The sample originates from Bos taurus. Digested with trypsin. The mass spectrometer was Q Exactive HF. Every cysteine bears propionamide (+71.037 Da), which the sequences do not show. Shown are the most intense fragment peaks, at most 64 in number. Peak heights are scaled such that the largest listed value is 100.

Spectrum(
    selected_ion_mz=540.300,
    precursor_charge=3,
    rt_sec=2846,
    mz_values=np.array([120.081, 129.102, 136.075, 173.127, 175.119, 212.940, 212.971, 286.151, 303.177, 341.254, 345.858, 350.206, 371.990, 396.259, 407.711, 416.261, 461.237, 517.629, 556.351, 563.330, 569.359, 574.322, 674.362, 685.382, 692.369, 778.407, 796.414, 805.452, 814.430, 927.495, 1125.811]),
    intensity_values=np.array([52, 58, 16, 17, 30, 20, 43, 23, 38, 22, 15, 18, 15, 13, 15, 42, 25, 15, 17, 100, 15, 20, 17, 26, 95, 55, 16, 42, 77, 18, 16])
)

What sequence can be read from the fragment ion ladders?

Precursor: m/z 540.300; charge: 3+; neutral mass: 1617.878 Da.

y series from the C-terminal end, starting value H2O + H+ (19.018):
y1 175.119: +156.101 = R
y2 303.177: +128.058 = Q
y3 416.261: +113.084 = L/I
y4 563.330: +147.069 = F
y5 692.369: +129.039 = E
y6 805.452: +113.083 = L/I
Subtracting the last y ion from MH+: 813.43 = an open gap

b series, N-terminal residue first, counted from a proton (1.007):
b? 341.254: +340.247 = an open gap
b? 556.351: +215.097 = a gap that could be N + T, or Q + S
b? 685.382: +129.031 = E
b? 814.430: +129.048 = E

Partial sequence: <gap 340.247><gap 215.097>EELEFLQR. Any L could be I.

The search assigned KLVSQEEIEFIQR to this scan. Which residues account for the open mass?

KLV weighs 340.247, for the gap of 340.247.
SQ weighs 215.091, for the gap of 215.097.
Peptide mass: 1617.873 Da (calculated).

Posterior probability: 0.99
Marked peaks:
175.119,y1
303.177,y2
416.261,y3
563.330,y4
692.369,y5
805.452,y6
341.254,b3
556.351,b5
685.382,b6
814.430,b7
407.711,b7^2
286.151,y2-NH3
674.362,y5-H2O
796.414,b7-H2O
120.081,imm. F